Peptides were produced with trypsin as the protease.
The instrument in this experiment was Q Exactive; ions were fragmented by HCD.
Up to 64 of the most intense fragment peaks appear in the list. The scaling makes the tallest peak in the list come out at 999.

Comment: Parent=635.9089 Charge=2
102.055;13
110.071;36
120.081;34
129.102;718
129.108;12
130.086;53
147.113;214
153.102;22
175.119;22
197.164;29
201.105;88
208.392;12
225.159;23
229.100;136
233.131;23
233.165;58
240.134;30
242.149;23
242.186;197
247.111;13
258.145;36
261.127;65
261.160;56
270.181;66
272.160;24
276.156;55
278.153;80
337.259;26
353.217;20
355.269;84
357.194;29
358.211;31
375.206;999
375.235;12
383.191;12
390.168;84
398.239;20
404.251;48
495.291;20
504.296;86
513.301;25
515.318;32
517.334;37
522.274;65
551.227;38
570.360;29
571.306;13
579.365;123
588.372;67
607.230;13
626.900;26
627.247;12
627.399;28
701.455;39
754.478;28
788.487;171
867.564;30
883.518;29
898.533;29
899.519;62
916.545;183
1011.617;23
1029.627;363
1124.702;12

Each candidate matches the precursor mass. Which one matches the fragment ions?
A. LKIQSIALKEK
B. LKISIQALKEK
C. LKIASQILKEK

A, namely LKIQSIALKEK. Matched ions (b and y): 17 for A, 14 for B and 13 for C.

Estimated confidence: 0.99
Ion assignments:
ion	m/z
y(1)	147.113
y(2)	276.156
y(3)	404.251
y(4)	517.334
y(5)	588.372
y(6)	701.455
y(7)	788.487
y(8)	916.545
y(9)	1029.627
y(9)^2	515.318
y(10)^2	579.365
b(2)	242.186
b(3)	355.269
b(5)	570.360
b(7)	754.478
b(8)	867.564
b(10)	1124.702
y(1)-H2O	129.102
y(1)-NH3	130.086
y(2)-H2O	258.145
y(8)-H2O	898.533
y(8)-NH3	899.519
y(9)-H2O	1011.617
b(2)-NH3	225.159
b(3)-H2O	337.259
parent-H2O^2	626.900
parent-NH3^2	627.399
internal SIA	272.160
immonium E	102.055